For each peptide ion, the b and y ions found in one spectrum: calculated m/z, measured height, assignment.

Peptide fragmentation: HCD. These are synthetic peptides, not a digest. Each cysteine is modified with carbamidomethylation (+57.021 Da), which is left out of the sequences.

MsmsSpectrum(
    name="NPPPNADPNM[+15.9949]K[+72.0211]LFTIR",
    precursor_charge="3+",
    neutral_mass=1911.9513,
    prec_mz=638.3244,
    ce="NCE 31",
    msms=[(1207.650,1,"y9"),(1064.447,14,"b10"),(996.555,12,"y7"),(917.411,19,"b9"),(851.435,7,"y14 2+"),(849.519,42,"y6"),(803.368,4,"b8"),(754.382,1,"y12 2+"),(706.315,52,"b7"),(697.361,13,"y11 2+"),(689.327,2,"b12 2+"),(649.403,100,"y5"),(632.785,3,"b11 2+"),(604.329,12,"y9 2+"),(536.319,97,"y4"),(498.781,12,"y7 2+"),(425.263,3,"y6 2+"),(406.208,5,"b4"),(389.251,38,"y3"),(309.156,15,"b3"),(288.203,9,"y2"),(212.103,53,"b2"),(175.119,86,"y1")]
)

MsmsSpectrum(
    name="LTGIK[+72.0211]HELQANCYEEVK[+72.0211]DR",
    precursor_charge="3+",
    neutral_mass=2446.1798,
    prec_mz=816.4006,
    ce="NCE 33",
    msms=[(1277.685,15,"b11"),(1163.642,15,"b10"),(1137.041,7,"b18 2+"),(1092.605,21,"b9"),(1010.479,73,"y7"),(964.546,25,"b8"),(851.462,27,"b7"),(847.416,100,"y6"),(722.420,10,"b6"),(718.373,54,"y5"),(639.346,5,"b11 2+"),(589.330,40,"y4"),(585.361,4,"b5"),(582.325,6,"b10 2+"),(546.806,9,"b9 2+"),(490.262,48,"y3"),(426.235,4,"b7 2+"),(361.713,2,"b6 2+"),(290.146,17,"y2"),(272.160,5,"b3"),(215.139,16,"b2"),(175.119,30,"y1")]
)

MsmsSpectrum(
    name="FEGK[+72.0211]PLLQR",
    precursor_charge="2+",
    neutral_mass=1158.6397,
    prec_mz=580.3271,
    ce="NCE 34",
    msms=[(1012.579,6,"y8"),(883.536,46,"y7"),(826.515,4,"y6"),(626.398,100,"y5"),(534.256,2,"b4"),(529.346,3,"y4"),(442.272,1,"y7 2+"),(416.262,5,"y3"),(413.761,1,"y6 2+"),(334.140,4,"b3"),(313.703,3,"y5 2+"),(303.178,3,"y2"),(277.118,16,"b2"),(175.119,10,"y1")]
)

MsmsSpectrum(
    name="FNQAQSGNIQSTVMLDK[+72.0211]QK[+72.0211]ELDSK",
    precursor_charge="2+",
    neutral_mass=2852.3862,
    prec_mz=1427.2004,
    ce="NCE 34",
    msms=[(1893.947,23,"y15"),(1765.889,33,"y14"),(1678.857,23,"y13"),(1478.741,74,"y11"),(1347.700,46,"y10"),(1234.616,74,"y9"),(1119.589,100,"y8"),(960.453,41,"b9"),(919.473,49,"y7"),(847.369,19,"b8"),(791.415,87,"y6"),(676.305,17,"b6"),(591.298,66,"y5"),(589.273,29,"b5"),(462.256,66,"y4"),(461.214,80,"b4"),(390.177,98,"b3"),(349.172,55,"y3"),(262.119,41,"b2"),(234.145,71,"y2"),(147.113,16,"y1")]
)

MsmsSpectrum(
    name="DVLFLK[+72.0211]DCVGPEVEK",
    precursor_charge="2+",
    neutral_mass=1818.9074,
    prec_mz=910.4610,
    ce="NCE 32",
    msms=[(1544.766,1,"b13"),(1316.656,1,"b11"),(1232.583,1,"y10"),(1219.603,1,"b10"),(1063.513,1,"b8"),(1032.467,2,"y9"),(903.482,1,"b7"),(852.948,1,"y14 2+"),(837.408,1,"b14 2+"),(788.455,5,"b6"),(772.887,1,"b13 2+"),(757.409,15,"y7"),(746.871,1,"y12 2+"),(658.341,73,"y6"),(616.795,1,"y10 2+"),(610.305,1,"b10 2+"),(601.319,26,"y5"),(588.339,15,"b5"),(504.266,2,"y4"),(475.255,35,"b4"),(375.224,13,"y3"),(328.187,100,"b3"),(276.155,15,"y2"),(215.103,99,"b2"),(147.113,18,"y1")]
)

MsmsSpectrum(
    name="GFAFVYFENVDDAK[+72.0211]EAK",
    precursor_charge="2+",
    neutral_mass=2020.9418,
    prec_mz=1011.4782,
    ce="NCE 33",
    msms=[(1599.754,13,"y13"),(1500.685,50,"y12"),(1337.622,46,"y11"),(1190.554,33,"y10"),(1061.511,29,"y9"),(947.468,17,"y8"),(848.400,34,"y7"),(733.373,22,"y6"),(685.334,4,"b6"),(618.346,30,"y5"),(547.309,28,"y4"),(522.271,10,"b5"),(423.203,23,"b4"),(347.193,7,"y3"),(276.134,100,"b3"),(218.150,8,"y2"),(205.097,54,"b2"),(147.113,8,"y1")]
)

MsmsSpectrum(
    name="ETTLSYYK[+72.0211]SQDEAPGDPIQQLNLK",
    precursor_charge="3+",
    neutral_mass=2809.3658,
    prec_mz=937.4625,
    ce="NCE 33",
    msms=[(1752.876,4,"y16"),(1537.786,4,"y14"),(1293.716,9,"y12"),(1222.679,100,"y11"),(1125.626,23,"y10"),(1068.605,11,"y9"),(1058.504,8,"b8"),(953.578,97,"y8"),(858.388,5,"b7"),(856.525,10,"y7"),(743.441,28,"y6"),(695.325,6,"b6"),(647.362,4,"y12 2+"),(637.301,3,"b10 2+"),(615.382,16,"y5"),(611.843,58,"y11 2+"),(487.324,14,"y4"),(477.293,23,"y8 2+"),(374.240,17,"y3"),(332.145,8,"b3"),(260.197,12,"y2"),(244.166,3,"y4 2+"),(231.098,3,"b2"),(147.113,24,"y1")]
)